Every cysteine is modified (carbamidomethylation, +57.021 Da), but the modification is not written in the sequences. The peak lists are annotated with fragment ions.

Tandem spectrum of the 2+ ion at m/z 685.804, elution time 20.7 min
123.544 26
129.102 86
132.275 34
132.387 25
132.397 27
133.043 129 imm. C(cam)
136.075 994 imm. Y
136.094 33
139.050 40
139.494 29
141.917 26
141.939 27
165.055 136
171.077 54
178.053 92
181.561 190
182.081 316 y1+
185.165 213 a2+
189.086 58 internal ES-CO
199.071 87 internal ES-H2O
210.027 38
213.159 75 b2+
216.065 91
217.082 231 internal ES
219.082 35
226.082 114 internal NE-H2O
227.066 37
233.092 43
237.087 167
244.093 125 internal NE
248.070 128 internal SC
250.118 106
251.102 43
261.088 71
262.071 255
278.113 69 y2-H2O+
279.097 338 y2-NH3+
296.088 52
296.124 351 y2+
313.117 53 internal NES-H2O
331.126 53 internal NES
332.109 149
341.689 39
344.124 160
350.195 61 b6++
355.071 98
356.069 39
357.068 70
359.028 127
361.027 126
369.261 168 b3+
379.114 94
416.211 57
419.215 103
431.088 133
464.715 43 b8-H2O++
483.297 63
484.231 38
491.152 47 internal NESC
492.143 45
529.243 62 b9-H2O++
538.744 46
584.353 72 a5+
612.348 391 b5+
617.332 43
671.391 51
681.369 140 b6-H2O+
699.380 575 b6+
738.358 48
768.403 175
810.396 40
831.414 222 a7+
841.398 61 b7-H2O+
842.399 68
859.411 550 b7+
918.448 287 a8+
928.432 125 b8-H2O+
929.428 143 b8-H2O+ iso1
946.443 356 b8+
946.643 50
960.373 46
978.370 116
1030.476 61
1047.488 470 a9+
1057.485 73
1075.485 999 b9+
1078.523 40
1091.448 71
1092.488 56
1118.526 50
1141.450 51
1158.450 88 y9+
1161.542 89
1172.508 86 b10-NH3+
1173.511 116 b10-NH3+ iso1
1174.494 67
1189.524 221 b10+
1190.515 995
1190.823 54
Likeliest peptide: VLRNESCSENY (prob. 99%)
PTMs: only the fixed ones; Intensity explained: 62%; Protein: ATP-dependent 6-phosphofructokinase, platelet type (PFKP, Q01813); Location: 635-645; Neutral mass: 1369.593 Da

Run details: The sample was prepared from Homo sapiens. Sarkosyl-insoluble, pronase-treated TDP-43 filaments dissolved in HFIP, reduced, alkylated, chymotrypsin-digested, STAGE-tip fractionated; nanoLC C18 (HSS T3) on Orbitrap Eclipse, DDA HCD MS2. The proteins were cleaved with chymotrypsin. Tandem mass spectra were obtained on Orbitrap Eclipse by means of HCD fragmentation.